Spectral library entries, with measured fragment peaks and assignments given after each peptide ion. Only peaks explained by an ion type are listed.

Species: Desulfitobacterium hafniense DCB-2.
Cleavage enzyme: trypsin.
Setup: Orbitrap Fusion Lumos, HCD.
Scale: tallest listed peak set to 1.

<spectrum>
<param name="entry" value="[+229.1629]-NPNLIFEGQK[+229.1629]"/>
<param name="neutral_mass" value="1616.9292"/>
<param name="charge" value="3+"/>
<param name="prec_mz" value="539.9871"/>
<mz_values>101.071 102.056 120.081 186.088 212.104 230.172 244.159 249.125 277.120 316.131 316.220 325.189 334.142 344.216 376.278 441.269 486.328 487.311 504.338 527.318 544.333 555.313 561.360 640.402 668.398 672.393 690.403 753.487 764.455 781.482 820.449 837.472 928.552 950.557</mz_values>
<intensity_values>0.02 0.02 0.44 0.03 0.10 0.33 0.04 0.14 0.11 0.03 0.04 0.02 0.02 0.44 0.42 0.04 0.02 0.11 0.17 0.09 0.05 0.90 0.66 0.36 1.00 0.08 0.27 0.06 0.02 0.35 0.02 0.37 0.04 0.02</intensity_values>
<ann>"Imm-Q" "Imm-E" "Imm-F" "GQ internal" "PN internal" "tag ion" "y2-NH3^2+" "FE-CO internal" "FE internal" "FEG-H2O internal" "a1" "PNL internal" "FEG internal" "b1" "y1" "b2" "y2-H2O" "y2-NH3" "y2" "a3" "y3-NH3" "b3" "y3" "a4" "b4" "y4-H2O" "y4" "a5" "b5-NH3" "b5" "y5-NH3" "y5" "b6" "y6"</ann>
</spectrum>
Conf.: 99%

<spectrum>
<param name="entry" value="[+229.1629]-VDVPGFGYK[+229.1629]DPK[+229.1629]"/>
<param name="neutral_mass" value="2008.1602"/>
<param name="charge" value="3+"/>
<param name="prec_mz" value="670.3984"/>
<mz_values>136.076 230.171 301.245 329.241 376.278 444.269 473.332 515.343 543.339 588.360 697.417 733.930 734.431 768.933 769.435 783.464</mz_values>
<intensity_values>0.06 0.93 0.10 0.10 0.10 0.78 1.00 0.08 0.19 0.04 0.05 0.18 0.18 0.19 0.25 0.05</intensity_values>
<ann>"Imm-Y" "tag ion" "a1" "b1" "y1" "b2" "y2" "a3" "b3" "y3" "b5" "y9^2+" "y9^2+ isotope" "b10^2+" "b10^2+ isotope" "y10^2+"</ann>
</spectrum>
Conf.: 99%

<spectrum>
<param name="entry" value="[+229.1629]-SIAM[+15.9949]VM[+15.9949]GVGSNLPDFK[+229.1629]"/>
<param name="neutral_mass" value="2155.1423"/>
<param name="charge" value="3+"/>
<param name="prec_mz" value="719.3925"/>
<mz_values>157.098 185.093 202.083 205.065 213.088 228.136 230.172 247.113 259.105 304.135 317.204 368.218 372.190 376.278 402.294 430.289 473.331 501.327 523.348 584.364 638.375 648.363 683.433 735.429 747.432 830.470 848.514 887.491 894.468 951.489 986.560 1050.563 1106.611</mz_values>
<intensity_values>0.06 0.08 0.05 0.08 0.10 0.04 0.59 0.04 0.05 0.04 0.11 0.08 0.06 0.35 0.05 0.16 0.07 0.44 0.69 0.18 0.24 0.66 0.11 1.00 0.43 0.08 0.08 0.13 0.09 0.16 0.07 0.04 0.10</intensity_values>
<ann>"GV internal" "PD-CO internal" "SN internal" "M[+15.9949]G internal" "PD internal" "NL internal" "tag ion" "M[+15.9949]V internal" "GSN internal" "VM[+15.9949]G internal" "b1" "y4^2+" "GSNL internal" "y1" "a2" "b2" "a3" "b3" "y2" "b4-CH4SO" "y3" "b4" "b5-CH4SO" "y4" "b5" "b6-CH4SO" "y5" "b7-CH4SO" "b6" "b7" "b8-CH4SO" "b8" "y8"</ann>
</spectrum>
Conf.: 99%

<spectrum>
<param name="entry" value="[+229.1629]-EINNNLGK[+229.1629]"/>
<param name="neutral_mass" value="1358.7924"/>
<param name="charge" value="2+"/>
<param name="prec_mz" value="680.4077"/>
<mz_values>228.136 229.095 230.172 331.220 342.180 343.138 359.215 376.279 433.301 444.306 456.223 472.301 546.386 558.349 586.344 643.403 660.430 671.402 671.896 700.388 757.447 774.473 786.437 797.406 814.432 871.491 888.517 899.522 927.517 967.513 984.542 1001.601</mz_values>
<intensity_values>0.03 0.08 1.00 0.43 0.02 0.04 0.88 0.18 0.46 0.16 0.03 0.26 0.21 0.06 0.24 0.05 0.16 0.05 0.23 0.25 0.04 0.14 0.14 0.05 0.38 0.07 0.22 0.06 0.13 0.02 0.06 0.15</intensity_values>
<ann>"IN internal" "NN internal" "tag ion" "a1" "INN internal" "NNN internal" "b1" "y1" "y2" "a2" "INNN internal" "b2" "y3" "a3" "b3" "y4-NH3" "y4" "precursor-H2O^2+" "precursor-NH3^2+" "b4" "y5-NH3" "y5" "a5" "b5-NH3" "b5" "y6-NH3" "y6" "a6" "b6" "b7-NH3" "b7" "y7"</ann>
</spectrum>
Conf.: 99%